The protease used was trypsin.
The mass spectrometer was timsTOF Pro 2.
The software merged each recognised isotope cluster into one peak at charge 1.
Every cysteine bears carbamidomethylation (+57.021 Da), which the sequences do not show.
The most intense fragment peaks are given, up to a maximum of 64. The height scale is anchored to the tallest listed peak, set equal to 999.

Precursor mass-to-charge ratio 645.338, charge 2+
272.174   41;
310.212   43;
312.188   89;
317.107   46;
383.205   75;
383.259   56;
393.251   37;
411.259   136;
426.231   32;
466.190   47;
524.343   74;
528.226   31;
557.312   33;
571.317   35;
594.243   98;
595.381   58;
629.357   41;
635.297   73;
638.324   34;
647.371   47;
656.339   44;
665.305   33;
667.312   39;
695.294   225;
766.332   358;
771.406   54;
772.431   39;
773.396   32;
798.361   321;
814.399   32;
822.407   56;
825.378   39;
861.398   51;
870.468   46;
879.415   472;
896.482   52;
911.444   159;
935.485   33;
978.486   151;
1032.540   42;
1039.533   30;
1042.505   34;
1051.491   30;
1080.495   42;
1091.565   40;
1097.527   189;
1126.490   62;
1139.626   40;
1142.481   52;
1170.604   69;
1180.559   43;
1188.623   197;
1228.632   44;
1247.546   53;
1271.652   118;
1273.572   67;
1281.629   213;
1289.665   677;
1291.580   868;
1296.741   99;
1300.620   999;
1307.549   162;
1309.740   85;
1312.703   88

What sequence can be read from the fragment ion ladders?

Precursor m/z 645.338 at 2+ works out to 1288.661 Da neutral mass.

Series: y; read from: C-terminus; start: water plus a proton (19.018):
y 466.190: +447.172 = a gap (residues unknown)
y 594.243: +128.053 = Q
y 695.294: +101.051 = T
y 766.332: +71.038 = A
y 879.415: +113.083 = L/I
y 978.486: +99.071 = V
y 1091.565: +113.079 = L/I
y 1188.623: +97.058 = P
Interval from the last y ion to the full peptide (MH+): 101.05 = T

From the N-terminus, the b series, with one proton (1.007) as its origin:
b 312.188: +311.181 = a gap (residues unknown)
b 411.259: +99.071 = V
b 524.343: +113.084 = L/I
b 595.381: +71.038 = A

Reading, N- to C-terminus: TPLVLATQ<gap 447.172> (unresolved stretches are given as masses). I and L are not distinguished.

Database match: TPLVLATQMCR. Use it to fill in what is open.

447.172 Da is MC(+57.02)R, whose residues add up to 447.172.
Calculated mass 1288.663 Da; observed 1288.661 Da.

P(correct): 0.99
Explained peaks: 1289.665 = precursor, 879.415 = y7, 766.332 = y6, 695.294 = y5, 1188.623 = y10, 978.486 = y8, 411.259 = b4, 594.243 = y4, 312.188 = b3, 524.343 = b5, 1170.604 = y10-H2O, 595.381 = b6, 861.398 = y7-H2O, 466.190 = y3, 310.212 = int. PLV, 1091.565 = y9, 393.251 = b4-H2O